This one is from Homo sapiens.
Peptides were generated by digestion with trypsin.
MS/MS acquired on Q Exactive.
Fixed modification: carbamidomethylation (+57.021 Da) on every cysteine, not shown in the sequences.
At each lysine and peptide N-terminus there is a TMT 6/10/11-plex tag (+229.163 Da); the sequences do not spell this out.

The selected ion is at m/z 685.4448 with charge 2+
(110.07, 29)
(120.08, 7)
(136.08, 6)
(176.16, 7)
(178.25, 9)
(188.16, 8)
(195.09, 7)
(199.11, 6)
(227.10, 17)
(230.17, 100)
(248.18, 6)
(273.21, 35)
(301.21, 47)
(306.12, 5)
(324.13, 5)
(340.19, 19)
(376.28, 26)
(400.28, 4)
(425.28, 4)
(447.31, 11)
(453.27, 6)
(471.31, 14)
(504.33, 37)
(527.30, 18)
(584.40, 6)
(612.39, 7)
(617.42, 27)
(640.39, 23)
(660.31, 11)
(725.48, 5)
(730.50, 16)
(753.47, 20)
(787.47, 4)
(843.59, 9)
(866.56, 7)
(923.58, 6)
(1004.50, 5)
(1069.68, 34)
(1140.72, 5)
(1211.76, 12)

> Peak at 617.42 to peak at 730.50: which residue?
Gap: 113.08 | Match: leucine or isoleucine (L/I) | Residue mass: 113.08

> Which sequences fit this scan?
{"APELLLGAK": "very high, 99%"}

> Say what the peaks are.
376.28	y(1)
447.31	y(2)
504.33	y(3)
617.42	y(4)
730.50	y(5)
843.59	y(6)
1069.68	y(8)
301.21	b(1)
527.30	b(3)
640.39	b(4)
753.47	b(5)
866.56	b(6)
923.58	b(7)
273.21	a(1)
612.39	a(4)
725.48	a(5)
199.11	int. PE-CO
227.10	int. PE
340.19	int. PEL
453.27	int. PELL
230.17	tag ion

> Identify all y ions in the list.
y1, y2, y3, y4, y5, y6 and y8.

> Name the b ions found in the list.
b1, b3, b4, b5, b6 and b7.

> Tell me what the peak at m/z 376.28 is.
m/z 376.28: y(1), the last residue (K), charge 1+.